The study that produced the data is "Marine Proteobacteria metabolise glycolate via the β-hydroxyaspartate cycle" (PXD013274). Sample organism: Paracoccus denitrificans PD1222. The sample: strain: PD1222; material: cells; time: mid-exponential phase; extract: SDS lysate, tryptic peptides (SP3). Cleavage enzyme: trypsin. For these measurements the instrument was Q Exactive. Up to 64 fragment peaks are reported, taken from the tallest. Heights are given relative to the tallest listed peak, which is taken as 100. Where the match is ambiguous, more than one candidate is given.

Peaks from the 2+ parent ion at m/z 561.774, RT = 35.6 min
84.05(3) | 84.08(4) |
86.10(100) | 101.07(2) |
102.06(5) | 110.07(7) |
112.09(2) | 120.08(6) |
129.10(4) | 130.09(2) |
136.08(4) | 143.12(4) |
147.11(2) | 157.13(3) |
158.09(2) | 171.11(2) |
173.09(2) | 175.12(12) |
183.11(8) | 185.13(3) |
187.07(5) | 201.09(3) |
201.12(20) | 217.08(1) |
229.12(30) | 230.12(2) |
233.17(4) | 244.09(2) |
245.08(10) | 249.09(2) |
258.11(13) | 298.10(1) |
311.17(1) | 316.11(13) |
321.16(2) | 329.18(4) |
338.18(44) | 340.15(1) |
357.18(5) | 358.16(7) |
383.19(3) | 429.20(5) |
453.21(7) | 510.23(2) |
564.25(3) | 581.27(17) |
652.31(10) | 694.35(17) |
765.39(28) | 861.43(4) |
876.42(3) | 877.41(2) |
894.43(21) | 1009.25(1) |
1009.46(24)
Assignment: IDEALQDYR, near certain, 99%
Modifications: none
Chemical formula: C48H75N13O18
Theoretical neutral mass: 1121.5353 Da
Intensity explained: 82%
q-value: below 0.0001
Organism: Paracoccus denitrificans
Precursor neutral mass: 1121.533 Da
Interpreted peaks: 84.05 imm. E-18, 86.10 imm. L/I, 101.07 imm. Q, 102.06 imm. E, 112.09 imm. R-17, 136.08 imm. Y, 157.13 int(AL-28), 158.09 y1-17, 173.09 int(EA-28), 175.12 y1, 185.13 int(AL), 201.09 int(EA), 201.12 a2, 217.08 int(DE-28), 229.12 b2, 244.09 int(QD), 245.08 int(DE), 298.10 int(DEA-18), 316.11 int(DEA), 321.16 y2-17, 338.18 y2, 340.15 b3-18, 357.18 int(LQD), 358.16 b3, 429.20 b4, 453.21 y3, 564.25 y4-17, 581.27 y4, 694.35 y5, 765.39 y6, 876.42 y7-18, 877.41 y7-17, 894.43 y7, 1009.46 y8